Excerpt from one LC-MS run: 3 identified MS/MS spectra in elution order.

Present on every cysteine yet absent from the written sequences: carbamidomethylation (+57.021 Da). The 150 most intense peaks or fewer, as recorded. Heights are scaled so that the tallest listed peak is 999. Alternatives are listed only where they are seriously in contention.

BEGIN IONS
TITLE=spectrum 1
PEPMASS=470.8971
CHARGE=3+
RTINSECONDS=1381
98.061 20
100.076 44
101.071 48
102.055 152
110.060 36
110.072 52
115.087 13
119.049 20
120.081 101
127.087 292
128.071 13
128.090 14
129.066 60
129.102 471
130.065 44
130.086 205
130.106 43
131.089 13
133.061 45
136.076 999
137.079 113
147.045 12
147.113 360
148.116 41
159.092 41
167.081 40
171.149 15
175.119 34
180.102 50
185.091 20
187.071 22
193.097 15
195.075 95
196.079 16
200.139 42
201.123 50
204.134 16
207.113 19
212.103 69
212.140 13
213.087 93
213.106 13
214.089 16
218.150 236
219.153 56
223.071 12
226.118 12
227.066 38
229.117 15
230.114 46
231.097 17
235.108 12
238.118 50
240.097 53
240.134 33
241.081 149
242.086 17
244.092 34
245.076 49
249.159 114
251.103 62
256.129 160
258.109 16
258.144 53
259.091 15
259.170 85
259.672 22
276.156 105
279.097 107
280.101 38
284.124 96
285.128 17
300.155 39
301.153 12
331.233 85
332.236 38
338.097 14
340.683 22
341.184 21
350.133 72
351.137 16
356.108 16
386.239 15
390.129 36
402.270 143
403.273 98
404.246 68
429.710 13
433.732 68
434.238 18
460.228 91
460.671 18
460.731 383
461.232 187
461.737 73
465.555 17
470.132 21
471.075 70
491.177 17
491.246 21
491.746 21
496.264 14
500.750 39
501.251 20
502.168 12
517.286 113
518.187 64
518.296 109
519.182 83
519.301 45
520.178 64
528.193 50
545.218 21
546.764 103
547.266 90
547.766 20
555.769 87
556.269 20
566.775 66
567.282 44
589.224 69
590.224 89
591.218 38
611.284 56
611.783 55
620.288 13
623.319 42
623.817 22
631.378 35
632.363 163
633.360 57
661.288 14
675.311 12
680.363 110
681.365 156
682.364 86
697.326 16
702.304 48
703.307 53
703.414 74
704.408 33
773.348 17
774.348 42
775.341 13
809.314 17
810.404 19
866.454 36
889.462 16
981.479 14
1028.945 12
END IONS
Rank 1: [Carbamyl]-KEEDYADLKEK
Confidence in the match: 0.98
Lower-ranked matches: -
Protein: Kinesin-like protein KIF20B (KIF20B, Q96Q89); Location: 1281-1291
Marked peaks: 102.055 = immonium E, 129.102 = y1-H2O, 130.065 = y2-NH3²⁺, 130.086 = y1-NH3, 130.106 = y1-H2O iso1, 131.089 = y1-NH3 iso1, 136.076 = immonium Y, 137.079 = immonium Y iso1, 147.113 = y1, 148.116 = y1 iso1, 258.144 = y2-H2O, 259.170 = y4²⁺, 259.672 = y4²⁺ iso1, 276.156 = y2, 284.124 = b2-NH3, 285.128 = b2-NH3 iso1, 300.155 = int(ADL), 301.153 = b2, 350.133 = int(DYA), 351.137 = int(DYA) iso1, 386.239 = y3-H2O, 404.246 = y3, 433.732 = y7²⁺, 434.238 = y7²⁺ iso1, 491.246 = y8²⁺, 491.746 = y8²⁺ iso1, 528.193 = b4-NH3, 545.218 = b4, 546.764 = y9-H2O²⁺, 547.266 = y9-H2O²⁺ iso1, 547.766 = y9-H2O²⁺ iso2, 555.769 = y9²⁺, 556.269 = y9²⁺ iso1, 611.284 = y10-H2O²⁺, 611.783 = y10-H2O²⁺ iso1, 620.288 = y10²⁺, 632.363 = y5, 866.454 = y7, 981.479 = y8

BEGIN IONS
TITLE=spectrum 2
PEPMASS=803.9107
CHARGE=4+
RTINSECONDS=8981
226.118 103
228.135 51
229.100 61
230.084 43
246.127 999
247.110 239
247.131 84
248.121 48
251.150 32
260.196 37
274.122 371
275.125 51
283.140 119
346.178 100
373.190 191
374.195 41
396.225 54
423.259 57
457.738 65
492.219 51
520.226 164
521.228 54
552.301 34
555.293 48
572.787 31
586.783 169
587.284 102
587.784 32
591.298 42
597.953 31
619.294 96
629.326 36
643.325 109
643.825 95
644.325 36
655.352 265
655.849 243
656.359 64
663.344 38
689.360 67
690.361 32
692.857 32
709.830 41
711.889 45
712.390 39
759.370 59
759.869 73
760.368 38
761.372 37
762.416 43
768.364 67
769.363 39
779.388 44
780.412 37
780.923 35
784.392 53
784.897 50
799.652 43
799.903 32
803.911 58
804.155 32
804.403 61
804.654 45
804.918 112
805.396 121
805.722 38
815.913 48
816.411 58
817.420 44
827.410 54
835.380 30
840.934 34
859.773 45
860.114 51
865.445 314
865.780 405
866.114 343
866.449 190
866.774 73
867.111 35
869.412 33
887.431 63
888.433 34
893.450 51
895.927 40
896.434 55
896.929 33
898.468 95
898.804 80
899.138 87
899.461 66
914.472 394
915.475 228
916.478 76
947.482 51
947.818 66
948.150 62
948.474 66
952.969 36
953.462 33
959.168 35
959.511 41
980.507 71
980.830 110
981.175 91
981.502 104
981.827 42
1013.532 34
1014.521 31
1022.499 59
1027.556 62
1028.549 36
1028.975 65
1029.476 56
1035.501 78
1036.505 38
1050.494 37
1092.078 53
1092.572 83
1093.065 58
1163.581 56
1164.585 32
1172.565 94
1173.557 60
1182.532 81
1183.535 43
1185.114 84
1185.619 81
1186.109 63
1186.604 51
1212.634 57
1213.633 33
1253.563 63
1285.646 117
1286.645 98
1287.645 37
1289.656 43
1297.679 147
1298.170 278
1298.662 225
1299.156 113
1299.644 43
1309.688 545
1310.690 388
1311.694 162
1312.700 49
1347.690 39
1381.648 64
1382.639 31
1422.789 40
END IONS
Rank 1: CIVM[Oxidation]VPQWGTHQTVHLPGQLPQHEYLK
Confidence in the match: 0.99
Lower-ranked matches: -
Protein: Pre-mRNA-processing-splicing factor 8 (PRPF8, Q6P2Q9); Location: 2144-2170
Marked peaks: 226.118 = int(PQ), 246.127 = a2, 247.110 = int(VM[Oxidation]), 247.131 = a2 iso1, 251.150 = int(HL), 260.196 = y2, 274.122 = b2, 275.125 = b2 iso1, 283.140 = int(PGQ), 346.178 = int(VM[Oxidation]V), 373.190 = b3, 374.195 = b3 iso1, 396.225 = int(LPGQ), 423.259 = y3, 457.738 = y7²⁺, 492.219 = int(PQHE), 520.226 = b4, 521.228 = b4 iso1, 552.301 = y4, 555.293 = b5-CH4SO, 591.298 = a5, 619.294 = b5, 655.352 = y11²⁺, 655.849 = y11²⁺ iso1, 689.360 = y5, 690.361 = y5 iso1, 711.889 = y12²⁺, 712.390 = y12²⁺ iso1, 768.364 = int(PQHEYL), 769.363 = int(PQHEYL) iso1, 780.412 = y13²⁺, 799.652 = p-NH3⁴⁺, 799.903 = p-NH3⁴⁺ iso1, 803.911 = p⁴⁺, 804.155 = p⁴⁺ iso1, 804.403 = p⁴⁺ iso2, 804.654 = p⁴⁺ iso3, 865.445 = y22³⁺, 865.780 = y22³⁺ iso1, 866.114 = y22³⁺ iso2, 866.449 = y22³⁺ iso3, 895.927 = b15²⁺, 896.434 = b15²⁺ iso1, 896.929 = b15²⁺ iso2, 898.468 = y23³⁺, 898.804 = y23³⁺ iso1, 899.138 = y23³⁺ iso2, 914.472 = y7, 915.475 = y7 iso1, 916.478 = y7 iso2, 947.482 = y24³⁺, 947.818 = y24³⁺ iso1, 948.150 = y24³⁺ iso2, 980.507 = y25³⁺, 1027.556 = y8, 1092.078 = y19²⁺, 1092.572 = y19²⁺ iso1, 1093.065 = y19²⁺ iso2, 1185.114 = y20²⁺, 1185.619 = y20²⁺ iso1, 1212.634 = y10, 1213.633 = y10 iso1, 1309.688 = y11, 1310.690 = y11 iso1, 1311.694 = y11 iso2, 1312.700 = y11 iso3

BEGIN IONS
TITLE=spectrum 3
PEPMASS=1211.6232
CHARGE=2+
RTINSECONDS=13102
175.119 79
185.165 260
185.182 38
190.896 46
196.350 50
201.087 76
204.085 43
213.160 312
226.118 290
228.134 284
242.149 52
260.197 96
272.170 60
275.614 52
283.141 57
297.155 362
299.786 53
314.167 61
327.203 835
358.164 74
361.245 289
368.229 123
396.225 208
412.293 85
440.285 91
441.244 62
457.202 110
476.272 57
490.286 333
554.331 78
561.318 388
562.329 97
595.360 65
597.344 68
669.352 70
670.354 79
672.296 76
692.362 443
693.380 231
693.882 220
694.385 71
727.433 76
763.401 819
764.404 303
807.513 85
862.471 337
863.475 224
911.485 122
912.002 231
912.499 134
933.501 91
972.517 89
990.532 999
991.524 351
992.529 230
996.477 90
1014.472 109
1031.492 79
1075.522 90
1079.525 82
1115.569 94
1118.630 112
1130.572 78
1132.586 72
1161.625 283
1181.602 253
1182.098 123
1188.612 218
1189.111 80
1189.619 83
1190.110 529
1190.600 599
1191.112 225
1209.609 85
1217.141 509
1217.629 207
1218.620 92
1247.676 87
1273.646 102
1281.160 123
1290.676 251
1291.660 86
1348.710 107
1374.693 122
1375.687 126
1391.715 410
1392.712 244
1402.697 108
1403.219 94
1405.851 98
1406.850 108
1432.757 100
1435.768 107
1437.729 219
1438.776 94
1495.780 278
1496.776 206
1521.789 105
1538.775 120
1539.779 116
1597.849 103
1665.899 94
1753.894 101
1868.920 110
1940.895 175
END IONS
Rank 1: VINLNDNTFTEK[Carbamyl]GAVAMAETLK
Confidence in the match: 0.99
Lower-ranked matches: -
Protein: Ran GTPase-activating protein 1 (RANGAP1, P46060); Location: 240-261
Marked peaks: 185.165 = a2, 201.087 = int(AE), 213.160 = b2, 228.134 = int(IN), 242.149 = int(AVA), 260.197 = y2, 327.203 = b3, 361.245 = y3, 412.293 = a4, 440.285 = b4, 457.202 = int(NLND), 490.286 = y4, 554.331 = b5, 561.318 = y5, 669.352 = b6, 692.362 = y6, 763.401 = y7, 764.404 = y7 iso1, 862.471 = y8, 863.475 = y8 iso1, 933.501 = y9, 972.517 = y10-H2O, 990.532 = y10, 1014.472 = b9-NH3, 1031.492 = b19²⁺, 1161.625 = y11, 1273.646 = y12-NH3, 1290.676 = y12, 1374.693 = y13-NH3, 1375.687 = y13-NH3 iso1, 1391.715 = y13, 1392.712 = y13 iso1, 1521.789 = y14-NH3, 1538.775 = y14, 1539.779 = y14 iso1, 1753.894 = y16, 1868.920 = y17

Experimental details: Organism of origin: Homo sapiens. Recorded for this sample: strain: LoVo. Cleavage enzyme: trypsin. Acquired with HCD fragmentation.